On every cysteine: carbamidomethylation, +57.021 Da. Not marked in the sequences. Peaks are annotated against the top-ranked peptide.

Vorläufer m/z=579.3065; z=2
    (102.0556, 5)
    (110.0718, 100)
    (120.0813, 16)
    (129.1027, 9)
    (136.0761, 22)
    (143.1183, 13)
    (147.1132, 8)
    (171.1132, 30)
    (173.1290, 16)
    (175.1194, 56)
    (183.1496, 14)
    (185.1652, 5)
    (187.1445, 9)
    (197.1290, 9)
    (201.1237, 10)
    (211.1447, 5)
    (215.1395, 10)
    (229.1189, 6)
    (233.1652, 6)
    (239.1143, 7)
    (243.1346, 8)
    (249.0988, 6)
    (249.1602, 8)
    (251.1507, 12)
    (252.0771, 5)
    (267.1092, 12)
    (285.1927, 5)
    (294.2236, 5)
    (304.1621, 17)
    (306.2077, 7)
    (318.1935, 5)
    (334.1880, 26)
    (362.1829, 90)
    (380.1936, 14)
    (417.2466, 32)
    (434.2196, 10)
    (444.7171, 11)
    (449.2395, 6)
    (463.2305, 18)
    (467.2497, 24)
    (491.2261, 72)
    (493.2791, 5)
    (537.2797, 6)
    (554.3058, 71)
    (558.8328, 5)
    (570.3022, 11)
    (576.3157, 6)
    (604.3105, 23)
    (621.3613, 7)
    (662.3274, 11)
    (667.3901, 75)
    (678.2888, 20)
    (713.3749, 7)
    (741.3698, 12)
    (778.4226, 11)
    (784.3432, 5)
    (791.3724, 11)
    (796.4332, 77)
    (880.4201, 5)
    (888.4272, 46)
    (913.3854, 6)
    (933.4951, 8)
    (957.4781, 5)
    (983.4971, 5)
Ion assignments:
y1 +R 175.1194
y2 +E 304.1621
y3 +L 417.2466
y4 +H 554.3058
y5 +L 667.3901
y6 +E 796.4332
y7 +H 933.4951
y7^2+ 467.2497
b3 +[Gln->pyro-Glu]-QLH 362.1829
b4 +E 491.2261
b5 +L 604.3105
b6 +H 741.3698
b8 +LE 983.4971
y4-NH3 537.2797
y6-H2O 778.4226
a2 197.1290
a3 334.1880
a4 463.2305
a5 576.3157
a6 713.3749
parent-H2O^2+ 570.3022
EL-CO internal 215.1395
HE-CO internal 239.1143
EL internal 243.1346
HE-H2O internal 249.0988
LH internal 251.1507
HE internal 267.1092
LHE internal 380.1936
LHEL internal 493.2791
imm E 102.0556
imm H 110.0718
Possible identities:
1. [Gln->pyro-Glu]-QLHELHLER	99%
Modified residues: cyclisation to pyroglutamate on the N-terminus; Formula: C51H80N16O15; Calculated mass: 1156.5989 Da; Precursor error: -0.4 ppm; Cleavages seen: 7 of 8; Source protein: Unconventional myosin-Ig (MYO1G, B0I1T2); Position in protein: 215-223; Protein's organism: Homo sapiens; Residues whose order the peaks leave open: Q1-L2

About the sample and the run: The specimen is from Homo sapiens. Recorded for this sample: material: T lymphocyte nuclei; silac mix: resting vs IL-2 stimulated 5 min. Digestion of the proteins employed trypsin. Precursor fragmentation: HCD.